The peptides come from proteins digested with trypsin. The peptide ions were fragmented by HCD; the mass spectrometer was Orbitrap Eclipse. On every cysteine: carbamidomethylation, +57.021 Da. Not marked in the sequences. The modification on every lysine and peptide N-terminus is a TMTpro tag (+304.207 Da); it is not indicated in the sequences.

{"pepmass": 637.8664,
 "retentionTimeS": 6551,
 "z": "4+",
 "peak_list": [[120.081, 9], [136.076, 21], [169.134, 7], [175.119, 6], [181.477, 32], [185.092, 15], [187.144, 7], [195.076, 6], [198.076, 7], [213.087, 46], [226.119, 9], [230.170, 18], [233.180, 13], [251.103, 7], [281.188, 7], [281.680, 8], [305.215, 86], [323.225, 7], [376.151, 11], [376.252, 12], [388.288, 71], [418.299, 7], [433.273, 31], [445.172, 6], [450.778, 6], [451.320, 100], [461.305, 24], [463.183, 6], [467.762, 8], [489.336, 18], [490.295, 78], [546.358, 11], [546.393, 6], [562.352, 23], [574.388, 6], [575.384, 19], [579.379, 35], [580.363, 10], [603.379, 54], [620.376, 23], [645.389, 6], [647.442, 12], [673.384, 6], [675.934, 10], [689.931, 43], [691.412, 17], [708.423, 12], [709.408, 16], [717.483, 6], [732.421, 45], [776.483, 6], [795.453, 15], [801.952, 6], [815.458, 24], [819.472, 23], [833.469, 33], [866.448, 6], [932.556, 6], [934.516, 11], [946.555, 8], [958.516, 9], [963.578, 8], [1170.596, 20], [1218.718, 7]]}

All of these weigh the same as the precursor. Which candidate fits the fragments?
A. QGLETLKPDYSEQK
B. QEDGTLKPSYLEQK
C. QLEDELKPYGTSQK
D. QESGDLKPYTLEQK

Chosen: A (QGLETLKPDYSEQK).

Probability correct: 99%
Explained peaks: 451.32 -> y1, 579.38 -> y2, 708.42 -> y3, 795.45 -> y4, 958.52 -> y5, 1170.60 -> y7, 801.95 -> y8²⁺, 433.27 -> b1, 490.30 -> b2, 603.38 -> b3, 732.42 -> b4, 833.47 -> b5, 946.56 -> b6, 689.93 -> b7²⁺, 562.35 -> y2-NH3, 281.68 -> y2-NH3²⁺, 815.46 -> b5-H2O, 575.38 -> a3, 185.09 -> internal-PD-CO, 213.09 -> internal-PD, 251.10 -> internal-YS, 376.15 -> internal-PDY, 463.18 -> internal-PDYS, 546.39 -> internal-LK, 645.39 -> internal-KPD, 647.44 -> internal-TLK, 776.48 -> internal-ETLK, 136.08 -> Imm-Y, 305.22 -> cleaved tag